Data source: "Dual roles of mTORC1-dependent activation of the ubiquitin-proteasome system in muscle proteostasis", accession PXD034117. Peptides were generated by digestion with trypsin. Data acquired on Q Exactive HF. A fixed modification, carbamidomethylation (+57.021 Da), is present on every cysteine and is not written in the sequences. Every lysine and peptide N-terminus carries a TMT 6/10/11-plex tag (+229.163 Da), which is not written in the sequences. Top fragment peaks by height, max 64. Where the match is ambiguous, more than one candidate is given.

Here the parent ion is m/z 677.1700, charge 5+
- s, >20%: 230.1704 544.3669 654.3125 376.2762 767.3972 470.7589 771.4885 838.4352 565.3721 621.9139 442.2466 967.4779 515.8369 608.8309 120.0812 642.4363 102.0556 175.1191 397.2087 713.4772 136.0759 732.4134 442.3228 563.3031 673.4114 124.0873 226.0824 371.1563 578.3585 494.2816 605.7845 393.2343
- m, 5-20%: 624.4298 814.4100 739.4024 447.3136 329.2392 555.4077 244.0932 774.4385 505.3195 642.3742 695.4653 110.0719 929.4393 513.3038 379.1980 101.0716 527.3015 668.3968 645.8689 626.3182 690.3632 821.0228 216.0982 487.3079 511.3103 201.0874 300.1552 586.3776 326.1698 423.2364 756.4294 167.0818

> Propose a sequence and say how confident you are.
YTCLAENEAGSQTSVGELIVKEPAK [almost certain]

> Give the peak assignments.
- Imm-Q, 101.0716
- Imm-E, 102.0556
- Imm-Y, 136.0759
- AE internal, 201.0874
- SQ internal, 216.0982
- EN-H2O internal, 226.0824
- tag ion, 230.1704
- EN internal, 244.0932
- GEL internal, 300.1552
- y1+, 376.2762
- b1+, 393.2343
- y2+, 447.3136
- KE internal, 487.3079
- b2+, 494.2816
- y5++, 515.8369
- y3+, 544.3669
- y6++, 565.3721
- VKE internal, 586.3776
- y7++, 621.9139
- a3+, 626.3182
- b3+, 654.3125
- y4+, 673.4114
- a4+, 739.4024
- b4+, 767.3972
- y10++, 771.4885
- y11++, 821.0228
- b5+, 838.4352
- b6+, 967.4779

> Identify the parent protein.
Titin (Ttn, A2ASS6), residues 4882 to 4906.

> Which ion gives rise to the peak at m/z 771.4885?
For m/z 771.4885, the assignment is y10++: the last 10 residues (GELIVKEPAK), charge 2+.

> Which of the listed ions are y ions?
y1, y2, y3, y4, y5, y6, y7, y10 and y11.